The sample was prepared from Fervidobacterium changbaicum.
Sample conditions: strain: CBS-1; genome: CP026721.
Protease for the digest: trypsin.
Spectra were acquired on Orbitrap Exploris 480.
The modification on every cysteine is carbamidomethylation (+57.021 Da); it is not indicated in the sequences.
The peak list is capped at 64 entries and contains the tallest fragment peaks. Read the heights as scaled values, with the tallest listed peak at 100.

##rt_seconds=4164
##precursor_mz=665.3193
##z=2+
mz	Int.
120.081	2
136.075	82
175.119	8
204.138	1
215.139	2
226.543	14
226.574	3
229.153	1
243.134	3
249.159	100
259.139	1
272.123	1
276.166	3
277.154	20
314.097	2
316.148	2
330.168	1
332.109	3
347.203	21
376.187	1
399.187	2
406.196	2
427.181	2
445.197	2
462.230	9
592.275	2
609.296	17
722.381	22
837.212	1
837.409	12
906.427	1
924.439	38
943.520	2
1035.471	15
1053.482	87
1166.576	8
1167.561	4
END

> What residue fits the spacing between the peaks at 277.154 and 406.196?
They sit 129.042 apart, and that matches glutamate (E) (residue mass 129.043).

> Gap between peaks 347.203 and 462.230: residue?
It works out to 115.027, which fits aspartate (D) (residue mass 115.027).

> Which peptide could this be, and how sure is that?
YIESDLFDATR - high, 99%

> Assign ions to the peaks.
a2 = 249.159; y9 = 1053.482; imm. Y = 136.075; y8 = 924.439; y6 = 722.381; y3 = 347.203; b2 = 277.154; y5 = 609.296; y9-H2O = 1035.471; y7 = 837.409; y4 = 462.230; y10 = 1166.576; y1 = 175.119; int(IE) = 243.134; int(ESD) = 332.109; y2 = 276.166; int(IE-CO) = 215.139; int(ESD-H2O) = 314.097; imm. F = 120.081; b3 = 406.196; int(SDL) = 316.148; y5-NH3 = 592.275; int(IES) = 330.168; y2-NH3 = 259.139; int(DLF) = 376.187; y8-H2O = 906.427

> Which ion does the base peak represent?
m/z 249.159 is labelled a2, which refers to the first 2 residues (YI), charge 1+, minus CO.

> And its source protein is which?
LuxR family transcriptional regulator (CBS1_07530, A0ABX5QSV3), residues 299 to 309.